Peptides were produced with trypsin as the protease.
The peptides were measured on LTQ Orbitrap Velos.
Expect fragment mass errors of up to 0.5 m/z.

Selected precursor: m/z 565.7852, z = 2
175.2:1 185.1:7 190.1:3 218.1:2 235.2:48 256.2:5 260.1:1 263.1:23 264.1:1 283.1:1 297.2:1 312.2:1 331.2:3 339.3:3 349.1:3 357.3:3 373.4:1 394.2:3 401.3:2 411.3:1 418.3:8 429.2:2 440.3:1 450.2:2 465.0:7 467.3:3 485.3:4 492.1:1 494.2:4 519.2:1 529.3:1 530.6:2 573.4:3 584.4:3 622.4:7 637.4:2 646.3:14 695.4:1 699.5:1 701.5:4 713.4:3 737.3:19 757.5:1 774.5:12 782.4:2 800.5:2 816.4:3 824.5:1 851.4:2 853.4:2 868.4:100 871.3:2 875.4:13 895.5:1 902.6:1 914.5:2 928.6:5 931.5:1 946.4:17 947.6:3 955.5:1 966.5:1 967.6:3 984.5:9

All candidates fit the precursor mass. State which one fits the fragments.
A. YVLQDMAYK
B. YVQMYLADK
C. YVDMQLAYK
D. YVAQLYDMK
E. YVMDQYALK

E fits best. Series b and y, matched ions: 5 for A, 4 for B, 8 for C, 5 for D and 14 for E.

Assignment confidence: very strong, 99%
Labelled peaks: [(235.2, "a2"), (263.1, "b2"), (331.2, "y3"), (394.2, "b3"), (494.2, "y4"), (622.4, "y5"), (637.4, "b5"), (737.3, "y6"), (853.4, "b7-H2O"), (868.4, "y7"), (984.5, "b8")]